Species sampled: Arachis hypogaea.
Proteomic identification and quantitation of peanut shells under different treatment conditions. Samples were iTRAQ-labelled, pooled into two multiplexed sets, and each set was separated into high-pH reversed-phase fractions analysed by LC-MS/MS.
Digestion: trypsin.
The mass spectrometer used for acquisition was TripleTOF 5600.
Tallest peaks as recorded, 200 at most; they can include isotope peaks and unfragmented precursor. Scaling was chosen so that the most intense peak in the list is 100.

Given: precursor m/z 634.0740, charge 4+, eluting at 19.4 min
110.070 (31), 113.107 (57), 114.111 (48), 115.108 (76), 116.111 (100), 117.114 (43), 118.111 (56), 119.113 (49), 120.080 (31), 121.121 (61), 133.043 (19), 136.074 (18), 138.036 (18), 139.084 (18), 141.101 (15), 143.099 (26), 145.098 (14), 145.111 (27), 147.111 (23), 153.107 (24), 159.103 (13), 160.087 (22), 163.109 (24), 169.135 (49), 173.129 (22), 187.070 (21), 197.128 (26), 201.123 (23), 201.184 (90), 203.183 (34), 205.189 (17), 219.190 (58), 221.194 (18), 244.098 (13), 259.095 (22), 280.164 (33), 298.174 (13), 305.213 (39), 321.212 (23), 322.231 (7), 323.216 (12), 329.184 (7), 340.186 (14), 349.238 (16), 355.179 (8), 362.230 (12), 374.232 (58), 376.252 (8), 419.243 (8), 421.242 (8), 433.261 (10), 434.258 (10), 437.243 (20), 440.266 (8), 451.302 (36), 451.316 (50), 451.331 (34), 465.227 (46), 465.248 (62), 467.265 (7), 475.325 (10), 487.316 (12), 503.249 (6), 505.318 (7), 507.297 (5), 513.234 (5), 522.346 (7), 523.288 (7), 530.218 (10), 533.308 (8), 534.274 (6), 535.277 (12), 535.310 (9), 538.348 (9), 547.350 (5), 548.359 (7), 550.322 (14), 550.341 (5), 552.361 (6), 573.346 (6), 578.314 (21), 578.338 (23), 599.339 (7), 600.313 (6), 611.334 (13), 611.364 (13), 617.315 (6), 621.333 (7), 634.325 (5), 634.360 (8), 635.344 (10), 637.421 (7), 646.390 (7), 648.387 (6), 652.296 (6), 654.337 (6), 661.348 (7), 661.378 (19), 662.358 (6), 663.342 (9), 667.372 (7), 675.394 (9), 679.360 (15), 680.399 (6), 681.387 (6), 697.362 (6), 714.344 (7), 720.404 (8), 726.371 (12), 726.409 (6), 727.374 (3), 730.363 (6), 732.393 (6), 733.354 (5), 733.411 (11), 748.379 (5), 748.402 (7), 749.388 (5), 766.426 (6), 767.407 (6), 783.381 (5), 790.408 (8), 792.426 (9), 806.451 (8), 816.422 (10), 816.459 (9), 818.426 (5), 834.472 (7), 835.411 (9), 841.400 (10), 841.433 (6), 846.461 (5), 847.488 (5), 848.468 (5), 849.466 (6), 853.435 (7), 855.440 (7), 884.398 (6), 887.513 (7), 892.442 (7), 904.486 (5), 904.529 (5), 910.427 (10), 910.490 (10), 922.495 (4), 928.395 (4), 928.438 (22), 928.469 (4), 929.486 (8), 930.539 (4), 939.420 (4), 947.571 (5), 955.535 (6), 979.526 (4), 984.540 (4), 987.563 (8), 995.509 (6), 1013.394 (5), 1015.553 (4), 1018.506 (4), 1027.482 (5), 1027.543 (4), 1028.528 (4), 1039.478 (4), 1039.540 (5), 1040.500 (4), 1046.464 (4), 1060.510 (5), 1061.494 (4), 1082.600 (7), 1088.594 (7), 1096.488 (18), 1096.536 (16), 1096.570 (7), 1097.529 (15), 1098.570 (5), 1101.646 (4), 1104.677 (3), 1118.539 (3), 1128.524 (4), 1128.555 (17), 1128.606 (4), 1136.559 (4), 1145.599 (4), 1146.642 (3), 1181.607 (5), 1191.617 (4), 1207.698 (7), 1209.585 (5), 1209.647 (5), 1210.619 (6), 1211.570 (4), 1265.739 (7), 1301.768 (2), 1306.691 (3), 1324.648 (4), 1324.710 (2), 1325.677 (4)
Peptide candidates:
  (itraq8)-C(cam)LTSSGEGLPVTVSDDC(cam)K(itraq8), 90%
Molecular formula: C91[13C]14H177N27[15N]2O38S2; Mass error: +0.3 ppm; Backbone bonds with an ion: 10 of 17; Protein: Glycoside hydrolase family 5 domain-containing protein (Ahy_A02g005385, A0A445E6U9); Residues: 457-474; Stretches of unproven order: T3-S5, G6-G8, L9-P10, T12-V13, D16-C17
Peaks accounted for:
ion	m/z
reporter ion	113.107
reporter ion	114.111
reporter ion	115.108
reporter ion	116.111
reporter ion	117.114
reporter ion	118.111
reporter ion	119.113
reporter ion	121.121
imm(C(cam))	133.043
tag ion	305.213
y3-NH3²⁺	355.179
a1	437.243
y1	451.316
b1	465.248
a2	550.322
b2	578.338
y9-NH3²⁺	654.337
b3-H2O	661.378
y3	726.371
y3 iso1	727.374
b4-H2O	748.402
y4	841.400
b5	853.435
b6-H2O	892.442
y5-H2O	910.427
y5	928.438
b8	1096.536
y7	1128.555
b9-H2O	1191.617
y8-NH3	1210.619
b10	1306.691